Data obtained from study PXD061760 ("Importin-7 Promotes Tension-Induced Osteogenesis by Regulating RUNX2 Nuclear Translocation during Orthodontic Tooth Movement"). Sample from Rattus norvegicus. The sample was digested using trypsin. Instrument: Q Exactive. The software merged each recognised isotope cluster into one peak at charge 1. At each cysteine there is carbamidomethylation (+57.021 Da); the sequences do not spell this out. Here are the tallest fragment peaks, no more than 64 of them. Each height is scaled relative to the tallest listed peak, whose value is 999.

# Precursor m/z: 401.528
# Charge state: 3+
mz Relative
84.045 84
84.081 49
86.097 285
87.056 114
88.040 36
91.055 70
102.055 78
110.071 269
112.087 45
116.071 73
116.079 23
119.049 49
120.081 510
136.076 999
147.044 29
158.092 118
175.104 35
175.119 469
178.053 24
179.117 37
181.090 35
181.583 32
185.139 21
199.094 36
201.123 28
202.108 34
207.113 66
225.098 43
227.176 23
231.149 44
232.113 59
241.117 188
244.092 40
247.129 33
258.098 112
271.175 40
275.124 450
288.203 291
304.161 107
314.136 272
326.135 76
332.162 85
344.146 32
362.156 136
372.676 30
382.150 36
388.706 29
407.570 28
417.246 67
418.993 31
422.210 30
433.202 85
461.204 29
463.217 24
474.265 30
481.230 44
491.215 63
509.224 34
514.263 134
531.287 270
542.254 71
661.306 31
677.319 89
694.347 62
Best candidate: HHSFYNELR
Probability: 99%
Modified residues: none
Formula: C54H75N17O15
Calculated mass: 1201.5629 Da
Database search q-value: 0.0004
Neutral mass: 1201.562 Da
Termini: one end was not made by the enzyme
Order taken from the database: none
Ion assignments: 136.076 [imm(Y)], 120.081 [imm(F)], 175.119 [y1], 275.124 [b2], 288.203 [y2], 86.097 [imm(L/I)], 531.287 [y4], 110.071 [imm(H)], 362.156 [b3], 514.263 [y4-17], 158.092 [y1-17], 87.056 [imm(N)], 677.319 [y5-17], 84.045 [imm(E-18)], 102.055 [imm(E)], 417.246 [y3], 491.215 [b4-18], 694.347 [y5], 112.087 [imm(R-17)], 481.230 [a4], 225.098 [HS internal], 244.092 [NE internal], 271.175 [y2-17], 509.224 [b4], 247.129 [a2], 181.583 [b3(2+)], 344.146 [b3-18]